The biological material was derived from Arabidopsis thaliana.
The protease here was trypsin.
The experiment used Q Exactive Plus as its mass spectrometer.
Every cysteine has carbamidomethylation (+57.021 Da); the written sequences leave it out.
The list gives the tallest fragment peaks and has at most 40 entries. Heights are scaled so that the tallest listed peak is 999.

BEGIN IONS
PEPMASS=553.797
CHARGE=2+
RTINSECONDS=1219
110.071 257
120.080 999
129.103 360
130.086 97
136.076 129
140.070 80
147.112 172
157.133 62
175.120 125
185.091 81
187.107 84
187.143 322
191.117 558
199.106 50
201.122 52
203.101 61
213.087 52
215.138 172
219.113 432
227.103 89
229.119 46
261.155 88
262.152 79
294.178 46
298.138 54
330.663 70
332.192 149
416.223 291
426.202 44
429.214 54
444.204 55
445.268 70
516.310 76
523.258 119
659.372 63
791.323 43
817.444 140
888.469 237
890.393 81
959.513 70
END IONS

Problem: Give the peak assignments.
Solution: immonium F = 120.08 | y_1-H2O = 129.10 | y_1-NH3 = 130.09 | y_1 = 147.11 | a_2 = 191.12 | b_2 = 219.11 | y_2 = 261.16 | a_3 = 262.15 | y_3 = 332.19 | y_4 = 445.27 | y_5 = 516.31 | y_6 = 659.37 | y_8 = 817.44 | y_9 = 888.47 | y_10 = 959.51

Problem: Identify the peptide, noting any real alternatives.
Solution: FAAGTE(me)AIANK, probability 90%